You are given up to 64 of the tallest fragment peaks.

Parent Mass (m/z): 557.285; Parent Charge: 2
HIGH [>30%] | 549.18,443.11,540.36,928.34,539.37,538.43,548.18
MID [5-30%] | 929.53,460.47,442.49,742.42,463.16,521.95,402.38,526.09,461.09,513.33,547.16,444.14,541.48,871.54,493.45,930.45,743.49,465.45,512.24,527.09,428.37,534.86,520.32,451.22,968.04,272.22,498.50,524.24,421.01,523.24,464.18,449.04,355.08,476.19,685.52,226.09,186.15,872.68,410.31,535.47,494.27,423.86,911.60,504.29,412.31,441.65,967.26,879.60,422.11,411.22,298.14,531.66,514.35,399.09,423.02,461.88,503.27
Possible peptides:
#1 [Carbamidomethyl]-KGEGPQNQAK (confidence 75%)
Annotation:
- prec-NH3^2+, 549.18
- y_9, 928.34
- prec-H2O^2+, 548.18
- y_9 isotope, 929.53
- y_4, 460.47
- y_7, 742.42
- y_8, 871.54
- y_7 isotope, 743.49
- b_3-NH3, 355.08
- y_6, 685.52
- b_2-NH3, 226.09
- b_1, 186.15
- y_8 isotope, 872.68
- y_9-NH3, 911.60
- b_4-NH3, 412.31
- b_8-NH3, 879.60

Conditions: Sampled organism(s): Mus musculus. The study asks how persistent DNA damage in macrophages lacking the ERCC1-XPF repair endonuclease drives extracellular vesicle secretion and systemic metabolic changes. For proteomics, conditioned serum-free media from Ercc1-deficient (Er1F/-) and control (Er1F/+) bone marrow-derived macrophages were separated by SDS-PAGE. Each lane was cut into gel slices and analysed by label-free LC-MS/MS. Sample details: run type: fraction series; material: bone marrow-derived macrophage conditioned medium; medium: serum-free medium; time: 24 hours culture; extract: SDS-PAGE gel slices, in-gel trypsin digest. Protein cleavage by trypsin. What were the spectra measured on? LTQ Orbitrap. Expect fragment mass errors of up to 0.5 m/z.